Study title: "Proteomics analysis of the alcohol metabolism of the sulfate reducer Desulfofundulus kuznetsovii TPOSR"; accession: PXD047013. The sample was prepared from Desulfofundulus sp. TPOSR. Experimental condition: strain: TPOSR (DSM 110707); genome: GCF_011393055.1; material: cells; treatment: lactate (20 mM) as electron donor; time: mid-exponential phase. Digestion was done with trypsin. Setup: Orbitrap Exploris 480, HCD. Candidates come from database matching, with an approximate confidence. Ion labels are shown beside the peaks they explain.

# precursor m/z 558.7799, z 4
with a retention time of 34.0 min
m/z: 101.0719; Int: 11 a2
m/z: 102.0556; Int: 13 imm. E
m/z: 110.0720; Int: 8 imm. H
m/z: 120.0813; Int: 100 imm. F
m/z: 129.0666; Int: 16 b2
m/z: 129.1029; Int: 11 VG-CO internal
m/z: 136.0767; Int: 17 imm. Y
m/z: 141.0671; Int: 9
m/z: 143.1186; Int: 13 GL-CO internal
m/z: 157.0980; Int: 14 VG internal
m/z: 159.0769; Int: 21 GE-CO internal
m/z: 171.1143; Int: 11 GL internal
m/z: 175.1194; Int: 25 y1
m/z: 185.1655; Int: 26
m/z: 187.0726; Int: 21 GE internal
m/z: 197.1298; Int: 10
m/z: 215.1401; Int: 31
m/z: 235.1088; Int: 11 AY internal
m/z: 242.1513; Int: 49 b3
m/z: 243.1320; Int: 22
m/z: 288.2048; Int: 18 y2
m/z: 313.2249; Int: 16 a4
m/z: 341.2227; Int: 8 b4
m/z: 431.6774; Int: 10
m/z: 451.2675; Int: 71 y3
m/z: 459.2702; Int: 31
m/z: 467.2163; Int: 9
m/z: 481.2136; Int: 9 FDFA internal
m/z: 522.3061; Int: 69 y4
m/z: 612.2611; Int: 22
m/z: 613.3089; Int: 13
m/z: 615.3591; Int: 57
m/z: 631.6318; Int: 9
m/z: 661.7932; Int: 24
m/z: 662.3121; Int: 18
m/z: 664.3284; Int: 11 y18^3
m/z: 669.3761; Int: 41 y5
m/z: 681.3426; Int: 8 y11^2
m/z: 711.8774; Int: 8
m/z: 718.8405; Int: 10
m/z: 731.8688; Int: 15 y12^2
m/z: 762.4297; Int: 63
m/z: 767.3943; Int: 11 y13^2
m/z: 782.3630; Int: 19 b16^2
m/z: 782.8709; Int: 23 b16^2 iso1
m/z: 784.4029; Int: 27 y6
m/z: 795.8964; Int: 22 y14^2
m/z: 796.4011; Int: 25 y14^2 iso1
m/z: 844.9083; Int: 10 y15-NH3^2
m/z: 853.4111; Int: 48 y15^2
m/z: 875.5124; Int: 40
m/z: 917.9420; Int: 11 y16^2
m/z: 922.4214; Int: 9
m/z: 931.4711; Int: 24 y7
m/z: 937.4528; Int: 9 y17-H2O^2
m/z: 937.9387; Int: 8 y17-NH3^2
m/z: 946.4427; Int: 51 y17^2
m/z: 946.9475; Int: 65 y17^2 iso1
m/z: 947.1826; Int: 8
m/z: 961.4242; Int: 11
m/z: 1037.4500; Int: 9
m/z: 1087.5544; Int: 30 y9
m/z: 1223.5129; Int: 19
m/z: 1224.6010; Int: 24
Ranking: {"AGLVGEDGATHHGVFDFAYLR": 0.99}
Elemental formula: C101H146N28O30
Precursor error: +6.5 ppm
Share of listed intensity explained: 67%
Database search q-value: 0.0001
Protein: 1-deoxy-D-xylulose-5-phosphate synthase (dxs, A0A1M6I6A2)